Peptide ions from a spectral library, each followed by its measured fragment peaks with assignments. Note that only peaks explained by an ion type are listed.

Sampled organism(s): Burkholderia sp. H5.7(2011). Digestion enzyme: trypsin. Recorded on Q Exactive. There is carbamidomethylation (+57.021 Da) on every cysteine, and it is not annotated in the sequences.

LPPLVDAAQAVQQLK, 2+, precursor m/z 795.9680
```
- {129.103, 12%} y1-H2O
- {147.113, 9%} y1
- {183.150, 42%} a2
- {211.144, 31%} b2
- {260.196, 6%} y2
- {308.197, 13%} b3
- {393.287, 4%} a4
- {407.265, 10%} internal PPLV
- {421.280, 5%} b4
- {499.289, 5%} y4-NH3
- {516.313, 8%} y4
- {520.351, 5%} b5
- {522.291, 6%} internal PPLVD
- {615.383, 5%} y5
- {617.365, 8%} b6-H2O
- {686.424, 8%} y6
- {690.892, 7%} y13++
- {730.902, 5%} y14-NH3++
- {739.424, 100%} y14++
- {814.471, 8%} y7
- {885.518, 9%} y8
- {956.558, 11%} y9
- {1071.582, 22%} y10
- {1170.649, 15%} y11
- {1283.717, 6%} y12
- {1380.788, 57%} y13
```
Match probability: 99%

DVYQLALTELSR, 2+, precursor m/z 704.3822
```
- {101.071, 9%} imm. Q
- {136.076, 87%} imm. Y
- {173.129, 9%} internal LS-CO
- {175.119, 15%} y1
- {187.108, 32%} a2
- {201.124, 10%} internal LS
- {215.103, 23%} b2
- {262.151, 9%} y2
- {292.129, 54%} internal YQ
- {375.237, 10%} y3
- {378.165, 11%} b3
- {405.214, 7%} internal YQL
- {504.280, 14%} y4
- {506.227, 9%} b4
- {506.794, 7%} y9-H2O++
- {605.326, 33%} y5
- {619.310, 8%} b5
- {718.410, 43%} y6
- {789.448, 100%} y7
- {902.532, 74%} y8
- {1013.567, 13%} y9-NH3
- {1030.591, 27%} y9
- {1193.652, 13%} y10
```
Match probability: 99%

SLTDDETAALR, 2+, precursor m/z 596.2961
```
- {84.045, 6%} imm. E-H2O
- {86.097, 42%} imm. L/I
- {102.055, 3%} imm. E
- {158.092, 2%} y1-NH3
- {173.128, 100%} a2
- {175.119, 20%} y1
- {187.144, 2%} internal LT-CO
- {189.086, 7%} internal TD-CO
- {199.071, 2%} internal TD-H2O
- {201.123, 36%} b2
- {215.137, 3%} internal LT
- {217.081, 9%} internal TD
- {288.201, 3%} y2
- {302.171, 3%} b3
- {332.110, 3%} internal TDD
- {359.239, 3%} y3
- {430.275, 12%} y4
- {531.324, 21%} y5
- {543.776, 3%} y10-H2O++
- {587.295, 7%} precursor-H2O++
- {642.350, 2%} y6-H2O
- {660.368, 17%} y6
- {775.394, 33%} y7
- {890.419, 31%} y8
- {973.449, 3%} y9-H2O
- {991.468, 70%} y9
```
Match probability: 99%

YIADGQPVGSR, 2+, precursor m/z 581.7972
```
- {84.045, 4%} imm. Q-NH3
- {86.097, 48%} imm. L/I
- {101.071, 12%} imm. Q
- {136.076, 78%} imm. Y
- {158.092, 2%} y1-NH3
- {159.076, 4%} internal AD-CO
- {175.119, 16%} y1
- {186.087, 3%} internal GQ
- {187.072, 4%} internal AD
- {197.128, 3%} internal PV
- {244.131, 3%} internal VGS
- {249.160, 100%} a2
- {277.155, 22%} b2
- {319.172, 8%} y3
- {341.180, 12%} internal PVGS
- {498.267, 4%} y5-NH3
- {515.293, 42%} y5
- {700.373, 40%} y7
- {815.405, 21%} y8
- {869.418, 4%} y9-NH3
- {886.436, 84%} y9
```
Match probability: 99%

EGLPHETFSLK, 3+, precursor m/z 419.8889
```
- {102.055, 16%} a1
- {110.072, 33%} imm. H
- {120.081, 55%} imm. F
- {129.103, 54%} y1-H2O
- {130.087, 38%} y1-NH3
- {143.118, 20%} internal GL-CO
- {147.113, 56%} y1
- {169.061, 17%} b2-H2O
- {171.113, 5%} internal GL
- {207.125, 14%} internal PH-CO
- {235.119, 64%} internal PH
- {242.186, 4%} y2-H2O
- {260.197, 16%} y2
- {267.109, 9%} internal HE
- {282.145, 4%} b3-H2O
- {347.230, 28%} y3
- {364.164, 9%} internal PHE
- {422.220, 8%} y7-H2O++
- {431.227, 98%} y7++
- {470.749, 17%} y8-H2O++
- {479.754, 100%} y8++
- {494.296, 14%} y4
- {516.261, 7%} b5-H2O
- {564.807, 4%} y10++
- {595.349, 19%} y5
- {645.299, 10%} b6-H2O
- {699.310, 8%} internal PHETFS
- {706.375, 10%} y6-H2O
- {724.389, 47%} y6
- {746.348, 11%} b7-H2O
- {861.451, 23%} y7
- {958.497, 8%} y8
```
Match probability: 99%